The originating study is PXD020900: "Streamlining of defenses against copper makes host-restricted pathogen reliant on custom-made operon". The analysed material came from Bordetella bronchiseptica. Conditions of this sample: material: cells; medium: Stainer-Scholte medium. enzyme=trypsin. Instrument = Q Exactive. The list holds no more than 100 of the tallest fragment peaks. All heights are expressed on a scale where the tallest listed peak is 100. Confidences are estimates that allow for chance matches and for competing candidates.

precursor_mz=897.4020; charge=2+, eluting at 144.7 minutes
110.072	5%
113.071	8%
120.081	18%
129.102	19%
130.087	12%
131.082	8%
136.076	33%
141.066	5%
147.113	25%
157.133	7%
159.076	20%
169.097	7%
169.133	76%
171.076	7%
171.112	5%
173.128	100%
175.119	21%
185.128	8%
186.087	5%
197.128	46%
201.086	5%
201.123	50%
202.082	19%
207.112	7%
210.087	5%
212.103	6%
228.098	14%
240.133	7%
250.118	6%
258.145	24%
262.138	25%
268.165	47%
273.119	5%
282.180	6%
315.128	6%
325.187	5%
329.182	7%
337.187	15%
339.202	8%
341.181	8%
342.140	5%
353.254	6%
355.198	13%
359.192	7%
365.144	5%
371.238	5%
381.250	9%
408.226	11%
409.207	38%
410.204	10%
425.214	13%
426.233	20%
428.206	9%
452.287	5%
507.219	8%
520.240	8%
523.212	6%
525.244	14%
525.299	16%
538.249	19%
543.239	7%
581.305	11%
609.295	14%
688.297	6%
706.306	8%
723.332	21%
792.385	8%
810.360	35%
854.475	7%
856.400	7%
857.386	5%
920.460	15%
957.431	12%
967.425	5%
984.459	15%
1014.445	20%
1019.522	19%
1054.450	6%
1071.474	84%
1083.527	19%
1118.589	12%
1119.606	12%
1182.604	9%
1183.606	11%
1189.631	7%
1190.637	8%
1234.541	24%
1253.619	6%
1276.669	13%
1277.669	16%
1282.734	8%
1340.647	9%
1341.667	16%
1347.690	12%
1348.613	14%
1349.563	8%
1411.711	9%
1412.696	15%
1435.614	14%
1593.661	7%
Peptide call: SLGTSNYGGFSNAEFDK - 0.99
Modifications: none
Elemental formula: C78H112N20O29
Calculated mass: 1792.7904 Da
Mass error: -0.5 ppm
Backbone bonds with an ion: 14 of 16
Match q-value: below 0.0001
Species: Bordetella bronchiseptica
Precursor neutral mass: 1792.789 Da
Residues the ladder does not order: S1-L2, S5-N6
Assignments: immonium F (120.081), y1-H2O (129.102), y1-NH3 (130.087), internal-GT-CO (131.082), immonium Y (136.076), internal-GT-H2O (141.066), y1 (147.113), internal-GT (159.076), internal-LG (171.112), a2 (173.128), internal-NA (186.087), internal-AE (201.086), b2 (201.123), internal-SN (202.082), b3-H2O (240.133), b3 (258.145), y2 (262.138), internal-SNA (273.119), internal-NAE (315.128), b4-H2O (341.181), b4 (359.192), internal-SNY (365.144), y3 (409.207), y4-H2O (520.240), y4 (538.249), b6-NH3 (543.239), y5 (609.295), b7-NH3 (706.306), b7 (723.332), y7 (810.360), y8 (957.431), b10-NH3 (967.425), y9 (1014.445), b11-NH3 (1054.450), b11 (1071.474), y11 (1234.541), y13 (1435.614), y15 (1593.661)